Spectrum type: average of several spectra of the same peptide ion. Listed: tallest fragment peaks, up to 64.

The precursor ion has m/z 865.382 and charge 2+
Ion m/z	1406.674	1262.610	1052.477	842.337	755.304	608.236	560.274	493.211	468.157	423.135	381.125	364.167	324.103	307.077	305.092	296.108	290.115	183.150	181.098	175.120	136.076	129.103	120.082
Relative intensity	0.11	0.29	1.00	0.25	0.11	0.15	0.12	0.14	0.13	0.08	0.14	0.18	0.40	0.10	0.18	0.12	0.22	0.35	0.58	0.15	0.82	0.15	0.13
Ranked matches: {"YC[+57.0215]GSPIPLSFDEC[+57.0215]GK": "99%"}
Modified residues: carbamidomethylation on C2 and carbamidomethylation on C13 | Explained intensity: 75% | Source protein: Nuclease SbcCD subunit D (sbcD, P0AG76) | Species: Escherichia coli | Residues the ladder does not order: Y1-C2, P5-I6, P7-L8, C13-K15
Peak identities:
m/z 120.08: Imm-F
m/z 129.10: y1-H2O
m/z 136.08: Imm-Y
m/z 296.11: a2
m/z 305.09: int C[+57.0215]GS
m/z 324.10: b2
m/z 364.17: y3
m/z 381.13: b3
m/z 468.16: b4
m/z 493.21: y4
m/z 560.27: int PLSFD
m/z 608.24: y5
m/z 755.30: y6
m/z 842.34: y7
m/z 1052.48: y9
m/z 1262.61: y11
m/z 1406.67: y13

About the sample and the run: Derived from Escherichia coli. Fragmentation type: HCD.